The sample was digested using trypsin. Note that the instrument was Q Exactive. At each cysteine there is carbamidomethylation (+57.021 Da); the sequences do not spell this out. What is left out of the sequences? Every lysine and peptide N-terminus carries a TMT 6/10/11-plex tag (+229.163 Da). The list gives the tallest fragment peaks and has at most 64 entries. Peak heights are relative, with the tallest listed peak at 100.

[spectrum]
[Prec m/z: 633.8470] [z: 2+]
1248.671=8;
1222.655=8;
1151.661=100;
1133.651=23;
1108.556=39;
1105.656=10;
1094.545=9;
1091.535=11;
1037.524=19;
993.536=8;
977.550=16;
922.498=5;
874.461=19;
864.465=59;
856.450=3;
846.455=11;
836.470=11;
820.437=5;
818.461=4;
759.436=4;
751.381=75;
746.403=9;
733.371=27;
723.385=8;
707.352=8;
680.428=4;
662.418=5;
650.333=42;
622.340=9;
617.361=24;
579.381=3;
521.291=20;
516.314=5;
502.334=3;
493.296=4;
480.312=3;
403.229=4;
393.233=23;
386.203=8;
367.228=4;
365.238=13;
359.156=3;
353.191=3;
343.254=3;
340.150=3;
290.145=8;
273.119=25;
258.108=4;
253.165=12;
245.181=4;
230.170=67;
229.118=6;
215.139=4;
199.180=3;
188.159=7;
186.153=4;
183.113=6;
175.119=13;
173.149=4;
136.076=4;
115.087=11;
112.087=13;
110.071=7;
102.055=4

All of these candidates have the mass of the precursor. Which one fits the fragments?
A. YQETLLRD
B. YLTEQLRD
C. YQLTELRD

Choice A (YQETLLRD). A count of matched b and y ions gives 13 for A, 7 for B and 9 for C.

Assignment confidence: 99%
Fragment ions:
102.055,imm E
112.087,imm R-NH3
136.076,imm Y
215.139,internal TL
230.170,whole tag
258.108,internal QE
273.119,y_2-NH3
290.145,y_2
359.156,internal QET
365.238,a_1
386.203,y_3-NH3
393.233,b_1
403.229,y_3
493.296,a_2
516.314,y_4
521.291,b_2
617.361,y_5
622.340,a_3
650.333,b_3
723.385,a_4
733.371,b_4-H2O
746.403,y_6
751.381,b_4
836.470,a_5
846.455,b_5-H2O
856.450,y_7-H2O
864.465,b_5
874.461,y_7
977.550,b_6
1105.656,a_7
1133.651,b_7